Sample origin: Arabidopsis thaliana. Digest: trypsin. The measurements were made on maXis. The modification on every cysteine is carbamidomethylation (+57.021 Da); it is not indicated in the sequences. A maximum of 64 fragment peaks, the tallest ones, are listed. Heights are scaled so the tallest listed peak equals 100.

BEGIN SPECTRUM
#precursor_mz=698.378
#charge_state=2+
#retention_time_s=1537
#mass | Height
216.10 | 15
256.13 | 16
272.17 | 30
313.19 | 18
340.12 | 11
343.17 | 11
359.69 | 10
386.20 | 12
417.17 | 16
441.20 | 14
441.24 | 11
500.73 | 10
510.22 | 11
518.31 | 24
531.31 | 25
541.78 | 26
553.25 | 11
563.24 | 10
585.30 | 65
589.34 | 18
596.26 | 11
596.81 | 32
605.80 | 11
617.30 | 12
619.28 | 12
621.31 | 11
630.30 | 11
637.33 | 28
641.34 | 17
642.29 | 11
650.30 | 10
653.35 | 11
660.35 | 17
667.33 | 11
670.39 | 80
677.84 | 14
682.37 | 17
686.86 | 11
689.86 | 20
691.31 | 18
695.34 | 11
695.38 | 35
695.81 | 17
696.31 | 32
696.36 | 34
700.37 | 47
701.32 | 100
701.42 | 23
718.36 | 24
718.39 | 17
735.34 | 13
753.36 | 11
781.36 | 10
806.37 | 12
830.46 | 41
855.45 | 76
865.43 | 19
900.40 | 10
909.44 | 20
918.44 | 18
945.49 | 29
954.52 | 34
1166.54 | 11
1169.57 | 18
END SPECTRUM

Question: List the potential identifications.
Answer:
#1 LISHDAVEPSSLK, confident, 99%

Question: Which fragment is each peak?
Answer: y5 at 531.31 | y6 at 660.35 | y8 at 830.46 | y9 at 945.49 | y10 2+ at 541.78 | y11 at 1169.57 | y11 2+ at 585.30 | b6 at 637.33 | b8 at 865.43 | b7-H2O at 718.39 | precursor-NH3 2+ at 689.86 | int(SHD) at 340.12

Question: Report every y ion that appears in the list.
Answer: y5, y6, y8, y9, y10 and y11.